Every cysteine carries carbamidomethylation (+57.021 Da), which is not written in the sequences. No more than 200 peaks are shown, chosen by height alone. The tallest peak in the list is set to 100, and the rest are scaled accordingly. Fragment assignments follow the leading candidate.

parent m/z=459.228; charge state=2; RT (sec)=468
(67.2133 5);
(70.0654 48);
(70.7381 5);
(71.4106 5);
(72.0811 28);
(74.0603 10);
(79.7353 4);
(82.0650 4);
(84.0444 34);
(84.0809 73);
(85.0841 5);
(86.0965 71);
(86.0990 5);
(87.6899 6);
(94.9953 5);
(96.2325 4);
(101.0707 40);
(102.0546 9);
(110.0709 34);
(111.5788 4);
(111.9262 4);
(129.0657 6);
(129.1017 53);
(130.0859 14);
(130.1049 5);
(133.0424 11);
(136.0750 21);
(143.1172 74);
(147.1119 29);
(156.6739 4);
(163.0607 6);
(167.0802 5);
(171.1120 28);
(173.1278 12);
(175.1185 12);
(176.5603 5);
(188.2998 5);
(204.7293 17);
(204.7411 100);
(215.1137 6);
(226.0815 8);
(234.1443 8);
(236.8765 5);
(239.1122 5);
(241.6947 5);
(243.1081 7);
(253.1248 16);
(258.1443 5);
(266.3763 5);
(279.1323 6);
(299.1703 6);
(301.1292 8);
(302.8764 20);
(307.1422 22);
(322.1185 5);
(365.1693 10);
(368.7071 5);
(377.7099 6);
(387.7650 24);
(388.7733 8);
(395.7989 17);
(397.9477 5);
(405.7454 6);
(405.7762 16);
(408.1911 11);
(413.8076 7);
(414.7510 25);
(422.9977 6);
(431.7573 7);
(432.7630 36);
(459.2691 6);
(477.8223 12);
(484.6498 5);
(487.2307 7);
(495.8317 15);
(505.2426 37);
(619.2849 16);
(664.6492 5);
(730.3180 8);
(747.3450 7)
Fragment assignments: 70.0654 imm(P), 74.0603 imm(T), 84.0444 imm(Q-NH3), 84.0809 imm(K-NH3), 85.0841 imm(K-NH3) M+1, 86.0965 imm(L/I), 101.0707 imm(Q), 129.1017 y1-H2O, 130.0859 y1-NH3, 130.1049 y1-H2O M+1, 133.0424 imm(C(cam)), 143.1172 a2, 147.1119 y1, 171.1120 b2, 253.1248 y4++, 299.1703 b3, 307.1422 y2, 365.1693 y6-H2O++, 408.1911 y3, 487.2307 y4-H2O, 505.2426 y4, 619.2849 y5, 730.3180 y6-NH3, 747.3450 y6
First choice: GLQNPTCK, probability 0.99
Modifications: only the fixed ones; Molecular formula: C37H64N12O13S; Share of listed intensity explained: 51%; Cleavages seen: 6 of 7; Taxon: Mus musculus; Stretches of unproven order: G1-L2

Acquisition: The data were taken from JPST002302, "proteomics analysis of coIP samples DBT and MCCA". Species of origin: Mus musculus. Experimental condition: genotype: wild type; treatment: anti-DBT antibody pull-down. Proteins were cut into peptides with trypsin. Setup: Q Exactive, HCD.